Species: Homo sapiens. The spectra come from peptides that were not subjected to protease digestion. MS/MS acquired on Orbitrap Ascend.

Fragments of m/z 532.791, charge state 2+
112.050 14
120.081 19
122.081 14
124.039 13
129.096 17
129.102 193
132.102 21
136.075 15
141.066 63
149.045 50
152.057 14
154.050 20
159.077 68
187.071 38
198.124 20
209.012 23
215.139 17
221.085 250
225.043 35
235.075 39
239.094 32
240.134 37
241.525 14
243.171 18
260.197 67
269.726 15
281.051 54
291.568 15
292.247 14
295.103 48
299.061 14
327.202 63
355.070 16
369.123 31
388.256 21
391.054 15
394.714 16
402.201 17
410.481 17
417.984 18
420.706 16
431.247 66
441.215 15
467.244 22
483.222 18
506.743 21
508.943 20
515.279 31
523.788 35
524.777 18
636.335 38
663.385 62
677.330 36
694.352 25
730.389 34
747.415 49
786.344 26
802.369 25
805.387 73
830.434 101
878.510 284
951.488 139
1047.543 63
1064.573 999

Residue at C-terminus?
Leucine or isoleucine, written L/I.

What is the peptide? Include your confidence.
{"GESKFQQKL": 0.99}

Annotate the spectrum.
1064.573 is precursor, 878.510 is y7, 805.387 is b7, 159.077 is a2, 260.197 is y2, 431.247 is y7-NH3(2+), 663.385 is y5, 187.071 is b2, 677.330 is b6, 523.788 is precursor-H2O(2+), 467.244 is b8(2+), 388.256 is y3, 132.102 is y1, 120.081 is F immonium, 243.171 is y2-NH3, 402.201 is b4

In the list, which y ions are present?
y1, y2, y3, y5 and y7.

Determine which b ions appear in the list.
b2, b4, b6, b7 and b8.

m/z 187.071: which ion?
The signal at m/z 187.071 is annotated b2: the first 2 residues (GE), charge 1+.

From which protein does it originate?
Retinoblastoma-associated protein (RB1, P06400), residues 893 to 901.